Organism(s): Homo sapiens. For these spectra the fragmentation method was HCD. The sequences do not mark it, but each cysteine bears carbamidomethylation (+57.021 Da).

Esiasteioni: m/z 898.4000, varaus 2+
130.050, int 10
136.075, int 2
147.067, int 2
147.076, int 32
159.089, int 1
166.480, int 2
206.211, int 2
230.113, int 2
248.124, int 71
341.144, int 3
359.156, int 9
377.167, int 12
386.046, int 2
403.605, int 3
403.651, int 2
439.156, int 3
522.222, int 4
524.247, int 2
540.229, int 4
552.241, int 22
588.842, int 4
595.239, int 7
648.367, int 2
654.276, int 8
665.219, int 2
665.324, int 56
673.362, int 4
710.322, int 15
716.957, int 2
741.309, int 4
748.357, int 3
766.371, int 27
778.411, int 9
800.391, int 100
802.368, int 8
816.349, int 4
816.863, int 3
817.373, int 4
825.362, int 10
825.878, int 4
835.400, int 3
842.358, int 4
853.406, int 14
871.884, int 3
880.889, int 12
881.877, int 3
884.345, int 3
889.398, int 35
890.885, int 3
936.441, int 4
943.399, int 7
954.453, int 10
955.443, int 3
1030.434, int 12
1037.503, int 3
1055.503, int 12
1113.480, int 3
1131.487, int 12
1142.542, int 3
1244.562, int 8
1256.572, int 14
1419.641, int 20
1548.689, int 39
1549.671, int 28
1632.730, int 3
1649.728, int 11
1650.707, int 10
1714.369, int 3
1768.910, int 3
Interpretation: HGDEIITSTTSNYETQ
Reliability: confident, 99%
Modified residues: none; Formula: C74H114N20O32; Calculated mass: 1794.7908 Da; Mass error: -3.0 ppm; Source protein: Pre-mRNA-processing-splicing factor 8 (PRPF8, Q6P2Q9); Protein positions: 2050-2065; Organism: Homo sapiens; Order not fixed by the main ion series: H1-E4
Peaks accounted for: y1 = 147.076, y2 = 248.124, y3 = 377.167, y4 = 540.229, y5 = 654.276, y6 = 741.309, y7 = 842.358, y8 = 943.399, y9 = 1030.434, y10 = 1131.487, y11 = 1244.562, b4 = 439.156, b5 = 552.241, b6 = 665.324, b7 = 766.371, b8 = 853.406, b9 = 954.453, b10 = 1055.503, b11 = 1142.542, b12 = 1256.572, b13 = 1419.641, b13^2 = 710.322, b14 = 1548.689, b15 = 1649.728, b15^2 = 825.362, y1-NH3 = 130.050, y2-H2O = 230.113, y3-H2O = 359.156, y4-H2O = 522.222, y10-H2O = 1113.480, b7-H2O = 748.357, b8-H2O = 835.400, b9-H2O = 936.441, b10-H2O = 1037.503, b15-NH3^2 = 816.863, a5 = 524.247, precursor-H2O^2 = 889.398, imm Y = 136.075